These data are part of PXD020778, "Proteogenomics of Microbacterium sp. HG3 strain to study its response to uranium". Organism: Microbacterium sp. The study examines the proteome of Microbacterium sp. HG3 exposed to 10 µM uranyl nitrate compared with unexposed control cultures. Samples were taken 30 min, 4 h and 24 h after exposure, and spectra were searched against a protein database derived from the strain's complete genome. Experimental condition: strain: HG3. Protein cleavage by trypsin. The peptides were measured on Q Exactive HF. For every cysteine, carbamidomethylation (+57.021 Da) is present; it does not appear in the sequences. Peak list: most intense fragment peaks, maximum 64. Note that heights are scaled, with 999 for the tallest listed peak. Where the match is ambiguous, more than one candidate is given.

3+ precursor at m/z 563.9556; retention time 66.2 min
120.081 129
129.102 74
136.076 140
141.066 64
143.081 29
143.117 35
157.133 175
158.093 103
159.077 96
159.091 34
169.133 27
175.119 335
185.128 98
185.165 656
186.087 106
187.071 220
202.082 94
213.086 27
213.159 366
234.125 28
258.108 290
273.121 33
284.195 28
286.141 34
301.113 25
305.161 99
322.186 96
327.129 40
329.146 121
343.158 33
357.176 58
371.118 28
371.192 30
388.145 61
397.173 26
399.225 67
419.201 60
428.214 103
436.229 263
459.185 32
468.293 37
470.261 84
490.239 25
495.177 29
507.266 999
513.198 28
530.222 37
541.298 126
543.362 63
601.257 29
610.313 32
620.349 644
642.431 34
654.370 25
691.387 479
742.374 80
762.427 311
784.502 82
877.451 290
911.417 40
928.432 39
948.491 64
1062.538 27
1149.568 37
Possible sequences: {"IVADAASNADAAIANFR": "99%"}
Modifications: none
Chemical formula: C72H116N22O25
Precursor error: -1.9 ppm
Cleavages seen: 15 of 16
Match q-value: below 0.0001
Order not shown by the fragments: I1-V2
Peak assignments: 120.08 imm F, 141.07 AS-H2O internal, 143.08 AA internal, 157.13 AI-CO internal, 158.09 y1-NH3, 159.08 AS internal, 175.12 y1, 185.13 AI internal, 185.17 a2, 186.09 NA internal, 187.07 AD internal, 202.08 SN internal, 213.16 b2, 258.11 ADA internal, 273.12 ASN internal, 284.20 b3, 286.14 VAD internal, 301.11 NAD internal, 305.16 y2-NH3, 322.19 y2, 329.15 ADAA internal, 357.18 VADA internal, 371.19 DAAI internal, 388.15 SNAD internal, 399.23 b4, 419.20 y3-NH3, 436.23 y3, 470.26 b5, 490.24 y4-NH3, 507.27 y4, 541.30 b6, 610.31 b7-H2O, 620.35 y5, 691.39 y6, 742.37 b8, 762.43 y7, 877.45 y8, 911.42 b10-NH3, 928.43 b10, 948.49 y9, 1062.54 y10, 1149.57 y11